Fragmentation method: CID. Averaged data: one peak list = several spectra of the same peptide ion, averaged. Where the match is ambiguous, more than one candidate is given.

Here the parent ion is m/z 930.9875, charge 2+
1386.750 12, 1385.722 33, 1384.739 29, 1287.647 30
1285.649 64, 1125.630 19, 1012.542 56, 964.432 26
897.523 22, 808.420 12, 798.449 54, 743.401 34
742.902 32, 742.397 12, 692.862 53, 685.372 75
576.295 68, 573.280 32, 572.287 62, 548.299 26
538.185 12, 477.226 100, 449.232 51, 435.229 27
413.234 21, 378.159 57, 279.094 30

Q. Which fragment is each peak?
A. {"435.23": "y3", "572.29": "y4", "685.37": "y5", "798.45": "y6", "897.52": "y7", "1012.54": "y8", "1125.63": "y9", "1285.65": "y10", "1384.74": "y11", "692.86": "y11++", "742.40": "y12++", "279.09": "b2", "378.16": "b3", "477.23": "b4", "576.30": "b5", "964.43": "b8", "449.23": "a4", "548.30": "a5", "413.23": "DVVV internal", "1385.72": "y11 isotope"}

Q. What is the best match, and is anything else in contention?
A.
#1 YDVVVC[Carbamidomethyl]LDVLIHYPR (confidence 99%)